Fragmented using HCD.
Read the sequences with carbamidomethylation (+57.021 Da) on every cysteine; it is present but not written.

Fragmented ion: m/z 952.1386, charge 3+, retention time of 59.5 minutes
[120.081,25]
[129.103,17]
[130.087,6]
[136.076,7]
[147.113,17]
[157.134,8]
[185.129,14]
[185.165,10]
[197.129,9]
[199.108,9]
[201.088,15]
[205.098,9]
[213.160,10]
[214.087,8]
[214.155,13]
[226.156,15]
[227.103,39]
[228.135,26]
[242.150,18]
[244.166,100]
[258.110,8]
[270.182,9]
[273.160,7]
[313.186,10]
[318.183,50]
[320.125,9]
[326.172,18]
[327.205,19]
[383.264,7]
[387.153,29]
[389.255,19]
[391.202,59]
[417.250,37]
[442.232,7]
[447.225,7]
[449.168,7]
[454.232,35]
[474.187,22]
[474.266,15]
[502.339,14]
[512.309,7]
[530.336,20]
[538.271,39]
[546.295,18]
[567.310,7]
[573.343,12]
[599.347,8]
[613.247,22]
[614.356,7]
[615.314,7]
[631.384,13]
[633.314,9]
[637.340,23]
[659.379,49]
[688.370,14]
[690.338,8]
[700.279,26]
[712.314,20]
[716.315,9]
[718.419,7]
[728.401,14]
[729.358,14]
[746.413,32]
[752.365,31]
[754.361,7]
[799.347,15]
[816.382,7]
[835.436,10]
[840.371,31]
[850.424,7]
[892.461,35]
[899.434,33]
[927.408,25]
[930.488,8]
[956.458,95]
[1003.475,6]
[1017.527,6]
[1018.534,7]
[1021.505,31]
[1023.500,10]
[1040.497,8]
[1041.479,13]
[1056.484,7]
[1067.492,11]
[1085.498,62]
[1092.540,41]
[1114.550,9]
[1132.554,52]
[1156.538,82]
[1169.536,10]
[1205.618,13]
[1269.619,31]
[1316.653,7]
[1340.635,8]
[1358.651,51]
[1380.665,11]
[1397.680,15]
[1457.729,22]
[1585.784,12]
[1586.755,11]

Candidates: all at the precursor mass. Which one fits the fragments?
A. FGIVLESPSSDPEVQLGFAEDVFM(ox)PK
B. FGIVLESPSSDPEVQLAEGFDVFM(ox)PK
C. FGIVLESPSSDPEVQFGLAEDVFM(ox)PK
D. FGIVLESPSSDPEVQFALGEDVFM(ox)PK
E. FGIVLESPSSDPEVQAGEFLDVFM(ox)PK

Candidate B, FGIVLESPSSDPEVQLAEGFDVFM(ox)PK. How many b and y ions does each candidate match? 21 for A, 24 for B, 20 for C, 20 for D and 20 for E.

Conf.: high, 99%
Peaks accounted for: {"imm. F": 120.081, "y1-H2O": 129.103, "y1-NH3": 130.087, "y1": 147.113, "internal-LA-CO": 157.134, "internal-LA": 185.129, "internal-IV-CO": 185.165, "internal-PE-CO": 199.108, "internal-AE": 201.088, "b2": 205.098, "internal-IV": 213.160, "internal-QL-CO": 214.155, "y2-H2O": 226.156, "internal-PE": 227.103, "internal-VQ": 228.135, "internal-QL": 242.150, "y2": 244.166, "internal-AEG": 258.110, "internal-GIV": 270.182, "internal-QLA": 313.186, "b3": 318.183, "internal-GFD": 320.125, "internal-PEV": 326.172, "y3-CH4SO": 327.205, "internal-GIVL": 383.264, "internal-PSSD": 387.153, "a4": 389.255, "y3": 391.202, "b4": 417.250, "internal-QLAE": 442.232, "internal-EGFD": 449.168, "internal-PEVQ": 454.232, "a5": 502.339, "b5": 530.336, "y4": 538.271, "y5-CH4SO": 573.343, "internal-PSSDPE": 613.247, "a6": 631.384, "y5": 637.340, "b6": 659.379, "y6-CH4SO": 688.370, "y12-H2O 2+": 690.338, "a7": 718.419, "b7-H2O": 728.401, "b7": 746.413, "y6": 752.365, "y7-CH4SO": 835.436, "y8-CH4SO": 892.461, "y7": 899.434, "b9": 930.488, "y8": 956.458, "b10": 1017.527, "b10 M+1": 1018.534, "y9-CH4SO": 1021.505, "y9-H2O": 1067.492, "y9": 1085.498, "y10-CH4SO": 1092.540, "b11-H2O": 1114.550, "b11": 1132.554, "y10": 1156.538, "y11-CH4SO": 1205.618, "y11": 1269.619, "y24-H2O 2+": 1316.653, "b13-H2O": 1340.635, "b13": 1358.651, "y12-NH3": 1380.665, "y12": 1397.680, "b14": 1457.729, "b15": 1585.784}